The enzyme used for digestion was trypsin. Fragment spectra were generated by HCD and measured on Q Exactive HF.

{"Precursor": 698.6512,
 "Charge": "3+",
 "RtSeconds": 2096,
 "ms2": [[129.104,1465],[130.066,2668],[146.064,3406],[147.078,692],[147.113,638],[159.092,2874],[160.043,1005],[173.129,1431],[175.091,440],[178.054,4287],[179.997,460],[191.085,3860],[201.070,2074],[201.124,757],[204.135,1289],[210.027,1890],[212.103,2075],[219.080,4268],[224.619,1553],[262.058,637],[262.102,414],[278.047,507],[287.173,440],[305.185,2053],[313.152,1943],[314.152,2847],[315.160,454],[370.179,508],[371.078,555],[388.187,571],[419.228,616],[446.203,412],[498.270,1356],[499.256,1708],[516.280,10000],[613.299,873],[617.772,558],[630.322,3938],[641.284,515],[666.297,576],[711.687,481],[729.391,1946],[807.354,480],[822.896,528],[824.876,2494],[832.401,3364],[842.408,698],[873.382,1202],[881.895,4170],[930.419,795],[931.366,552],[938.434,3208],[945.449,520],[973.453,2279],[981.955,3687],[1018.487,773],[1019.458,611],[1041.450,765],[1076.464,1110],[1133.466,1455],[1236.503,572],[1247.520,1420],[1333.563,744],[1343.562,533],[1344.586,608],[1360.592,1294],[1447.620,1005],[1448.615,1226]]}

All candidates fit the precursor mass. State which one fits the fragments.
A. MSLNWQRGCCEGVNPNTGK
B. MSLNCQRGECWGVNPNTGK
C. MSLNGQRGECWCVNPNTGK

C.

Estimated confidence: 0.99
Fragment matches: y1-H2O at 129.104; y1 at 147.113; immonium W at 159.092; int SL-CO at 173.129; a2 at 191.085; b2-H2O at 201.070; int SL at 201.124; y2 at 204.135; int NP at 212.103; b2 at 219.080; y3-H2O at 287.173; y3 at 305.185; int PNT at 313.152; b3-H2O at 314.152; y4 at 419.228; b4 at 446.203; y5-H2O at 498.270; y5-NH3 at 499.256; y5 at 516.280; y6-NH3 at 613.299; y6 at 630.322; y7 at 729.391; y15++ at 824.876; y8 at 832.401; y16-NH3++ at 873.382; y16++ at 881.895; y17++ at 938.434; b9 at 973.453; y18++ at 981.955; y9 at 1018.487; b10 at 1076.464